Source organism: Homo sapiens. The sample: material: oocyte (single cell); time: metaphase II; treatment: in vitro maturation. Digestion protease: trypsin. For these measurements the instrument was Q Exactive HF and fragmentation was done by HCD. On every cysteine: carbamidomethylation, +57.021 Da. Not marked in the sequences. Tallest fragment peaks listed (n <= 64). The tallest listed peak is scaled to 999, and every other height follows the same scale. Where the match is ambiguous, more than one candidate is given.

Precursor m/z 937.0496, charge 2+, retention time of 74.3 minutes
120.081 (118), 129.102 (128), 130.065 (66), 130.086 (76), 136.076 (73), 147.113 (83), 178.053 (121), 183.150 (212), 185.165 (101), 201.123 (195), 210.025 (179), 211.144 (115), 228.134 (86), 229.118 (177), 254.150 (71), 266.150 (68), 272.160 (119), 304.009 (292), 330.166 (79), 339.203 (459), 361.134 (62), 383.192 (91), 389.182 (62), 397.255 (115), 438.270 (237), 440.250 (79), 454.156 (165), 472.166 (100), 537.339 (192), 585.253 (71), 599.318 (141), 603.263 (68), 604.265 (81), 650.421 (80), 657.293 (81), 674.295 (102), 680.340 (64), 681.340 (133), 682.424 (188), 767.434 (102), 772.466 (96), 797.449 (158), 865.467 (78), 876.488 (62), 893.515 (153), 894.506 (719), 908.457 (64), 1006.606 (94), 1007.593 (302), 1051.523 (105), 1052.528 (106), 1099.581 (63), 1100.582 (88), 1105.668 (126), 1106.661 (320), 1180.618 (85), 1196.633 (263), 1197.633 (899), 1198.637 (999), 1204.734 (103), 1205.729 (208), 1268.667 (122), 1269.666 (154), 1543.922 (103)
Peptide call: DITPLQVVLPN[+0.9840]TALHLK
Probability: 0.99
Lower-ranked matches: -
PTMs: deamidation on N11 | Precursor mass error: +6.7 ppm | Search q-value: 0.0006 | Protein's organism: Homo sapiens
Marked peaks:
- y8, 894.506
- PLQ internal, 339.203
- y10, 1106.661
- y9, 1007.593
- PLQV internal, 438.270
- y11, 1205.729
- a2, 201.123
- PLQVV internal, 537.339
- y6, 682.424
- b2, 229.118
- y7, 797.449
- y1-H2O, 129.102
- y3, 397.255
- y14, 1543.922
- b7, 767.434
- y14++, 772.466
- y1, 147.113
- PLQVVL internal, 650.421
- TPLQ internal, 440.250
- b3, 330.166
- y1-NH3, 130.086
- y8-H2O, 876.488